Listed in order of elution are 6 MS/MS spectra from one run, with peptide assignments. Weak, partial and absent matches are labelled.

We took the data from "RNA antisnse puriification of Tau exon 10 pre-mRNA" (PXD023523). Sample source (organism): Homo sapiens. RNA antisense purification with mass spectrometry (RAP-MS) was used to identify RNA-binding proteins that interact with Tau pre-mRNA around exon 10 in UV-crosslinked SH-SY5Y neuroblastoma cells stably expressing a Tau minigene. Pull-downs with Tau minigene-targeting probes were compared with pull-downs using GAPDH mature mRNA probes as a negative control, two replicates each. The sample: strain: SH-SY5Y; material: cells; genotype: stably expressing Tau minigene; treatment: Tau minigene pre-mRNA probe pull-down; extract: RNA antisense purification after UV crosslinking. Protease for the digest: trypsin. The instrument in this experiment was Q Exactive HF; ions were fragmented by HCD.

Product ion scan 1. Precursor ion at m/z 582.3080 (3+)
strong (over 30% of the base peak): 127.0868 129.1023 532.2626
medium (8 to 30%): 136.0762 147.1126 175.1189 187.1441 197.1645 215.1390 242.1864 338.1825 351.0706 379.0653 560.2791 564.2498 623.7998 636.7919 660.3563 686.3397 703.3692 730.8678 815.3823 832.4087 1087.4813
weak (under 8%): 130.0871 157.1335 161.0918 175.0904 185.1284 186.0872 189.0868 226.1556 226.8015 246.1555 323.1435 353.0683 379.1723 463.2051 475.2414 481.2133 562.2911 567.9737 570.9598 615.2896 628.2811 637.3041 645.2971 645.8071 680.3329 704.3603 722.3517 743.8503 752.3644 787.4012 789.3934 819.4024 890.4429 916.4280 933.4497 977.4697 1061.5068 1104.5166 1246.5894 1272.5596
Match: not identified

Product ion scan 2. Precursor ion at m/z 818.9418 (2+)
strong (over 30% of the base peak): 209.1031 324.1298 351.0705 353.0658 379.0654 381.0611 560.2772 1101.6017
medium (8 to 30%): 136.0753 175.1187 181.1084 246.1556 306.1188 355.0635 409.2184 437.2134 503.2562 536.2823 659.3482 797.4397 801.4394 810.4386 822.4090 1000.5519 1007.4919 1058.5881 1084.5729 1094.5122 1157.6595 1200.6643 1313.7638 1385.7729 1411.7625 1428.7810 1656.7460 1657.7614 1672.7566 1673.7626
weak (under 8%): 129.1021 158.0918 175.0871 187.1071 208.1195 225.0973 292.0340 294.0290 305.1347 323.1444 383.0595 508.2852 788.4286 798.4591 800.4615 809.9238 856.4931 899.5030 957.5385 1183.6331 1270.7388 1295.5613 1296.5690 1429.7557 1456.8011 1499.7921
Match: HADIVTTTTHK[Carbamyl]TLR, 0.85
Source protein: Serine hydroxymethyltransferase, mitochondrial (SHMT2, P34897)
Location: 270-283
Fragment matches: y1-NH3 158.0918, y1 175.1187, a2 181.1084, b2 209.1031, b3-H2O 306.1188, b3 324.1298, a4 409.2184, b4 437.2134, a5 508.2852, b5 536.2823, y6 798.4591, y7 899.5030, y8 1000.5519, y9-NH3 1084.5729, y9 1101.6017, y10-NH3 1183.6331, y10 1200.6643, y11 1313.7638, y12-NH3 1411.7625, y12 1428.7810

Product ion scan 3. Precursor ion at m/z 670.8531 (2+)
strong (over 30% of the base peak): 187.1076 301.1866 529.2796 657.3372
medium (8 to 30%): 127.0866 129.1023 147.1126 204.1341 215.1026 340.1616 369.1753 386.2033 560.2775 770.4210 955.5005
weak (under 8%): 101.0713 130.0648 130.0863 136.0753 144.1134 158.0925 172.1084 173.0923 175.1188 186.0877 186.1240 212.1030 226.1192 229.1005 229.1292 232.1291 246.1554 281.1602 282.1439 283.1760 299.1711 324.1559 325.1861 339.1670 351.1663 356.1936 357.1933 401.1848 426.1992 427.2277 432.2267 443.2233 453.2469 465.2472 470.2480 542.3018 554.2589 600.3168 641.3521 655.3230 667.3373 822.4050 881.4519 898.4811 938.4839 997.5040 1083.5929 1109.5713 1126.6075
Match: DVK[Carbamyl]GQIGAPMPGK, 0.90
Source protein: Pyruvate carboxylase, mitochondrial (PC, P11498)
Location: 1107-1119
Fragment matches: immonium Q 101.0713, y1-H2O 129.1023, y1-NH3 130.0863, y1 147.1126, internal-GQ-CO 158.0925, internal-GQ 186.0877, y2-H2O 186.1240, a2 187.1076, y2 204.1341, b2 215.1026, internal-GAP 226.1192, internal-PM 229.1005, internal-K[Carbamyl]G 229.1292, y3-H2O 283.1760, internal-GQI 299.1711, y3 301.1866, internal-GQIG 356.1936, b3-NH3 369.1753, b3 386.2033, b4-NH3 426.1992, y4 432.2267, b4 443.2233, y5 529.2796, b5-NH3 554.2589, y6 600.3168, y7 657.3372, b6-NH3 667.3373, y8 770.4210, y9-NH3 881.4519, y9 898.4811, y10-NH3 938.4839, y10 955.5005, y11-NH3 1109.5713, y11 1126.6075

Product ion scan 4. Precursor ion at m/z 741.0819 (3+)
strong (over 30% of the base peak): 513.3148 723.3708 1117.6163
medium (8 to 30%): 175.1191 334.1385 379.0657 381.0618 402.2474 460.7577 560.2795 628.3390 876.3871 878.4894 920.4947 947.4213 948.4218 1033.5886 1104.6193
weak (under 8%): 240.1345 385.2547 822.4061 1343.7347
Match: RHQK[Carbamyl]VVEIAPAAHLDPQLR, 0.40
Fragment matches: y1 175.1191, internal-APA 240.1345, b7++ 460.7577, y4 513.3148, y5 628.3390, y7 878.4894, b7 920.4947, b8 1033.5886, b9 1104.6193, y10 1117.6163, b12 1343.7347

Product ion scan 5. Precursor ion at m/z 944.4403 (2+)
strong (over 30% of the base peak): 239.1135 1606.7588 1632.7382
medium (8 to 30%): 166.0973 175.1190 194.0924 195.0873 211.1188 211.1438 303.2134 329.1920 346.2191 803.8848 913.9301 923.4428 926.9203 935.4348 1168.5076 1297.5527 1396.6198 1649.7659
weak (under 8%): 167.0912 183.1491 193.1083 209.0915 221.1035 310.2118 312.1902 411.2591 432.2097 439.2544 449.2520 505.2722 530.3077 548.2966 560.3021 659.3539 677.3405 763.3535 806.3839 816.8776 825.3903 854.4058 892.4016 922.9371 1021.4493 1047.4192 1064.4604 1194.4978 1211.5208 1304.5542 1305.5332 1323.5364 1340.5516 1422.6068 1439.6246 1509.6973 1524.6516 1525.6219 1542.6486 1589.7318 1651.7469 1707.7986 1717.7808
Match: no confident match

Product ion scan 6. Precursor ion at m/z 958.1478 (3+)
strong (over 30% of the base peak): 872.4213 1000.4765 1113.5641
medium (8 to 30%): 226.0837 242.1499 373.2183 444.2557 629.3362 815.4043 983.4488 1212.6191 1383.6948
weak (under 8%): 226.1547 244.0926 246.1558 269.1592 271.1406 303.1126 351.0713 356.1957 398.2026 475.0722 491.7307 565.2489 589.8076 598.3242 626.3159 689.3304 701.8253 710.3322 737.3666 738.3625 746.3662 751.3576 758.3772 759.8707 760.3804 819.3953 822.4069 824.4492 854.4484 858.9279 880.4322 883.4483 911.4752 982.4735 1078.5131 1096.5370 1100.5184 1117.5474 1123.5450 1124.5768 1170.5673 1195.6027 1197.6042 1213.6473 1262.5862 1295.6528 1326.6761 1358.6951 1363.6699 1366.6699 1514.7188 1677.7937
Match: AGIPKEEVK[Carbamyl]EAYMGNVLQGGEGQAPTR, 0.50 / AGIPK[Carbamyl]EEVKEAYMGNVLQGGEGQAPTR, 0.40
Source protein: Acetyl-CoA acetyltransferase, mitochondrial (ACAT1, P24752)
Location: 79-105
Fragment matches for the leading candidate: internal-GGE-H2O 226.0837, internal-PK 226.1547, b3 242.1499, internal-GGE 244.0926, internal-GNV 271.1406, internal-MGN 303.1126, y3-NH3 356.1957, y3 373.2183, internal-QAPT 398.2026, y4 444.2557, y10-H2O++ 491.7307, b11-NH3++ 589.8076, b11++ 598.3242, y6 629.3362, y7 758.3772, y8 815.4043, b8 824.4492, y9 872.4213, b16++ 880.4322, y10-H2O 982.4735, y10-NH3 983.4488, y10 1000.4765, y11-NH3 1096.5370, y11 1113.5641, y12-NH3 1195.6027, y12 1212.6191, y13 1326.6761, b12 1358.6951, y25-H2O++ 1363.6699, y14-NH3 1366.6699, y14 1383.6948, y15 1514.7188, y16 1677.7937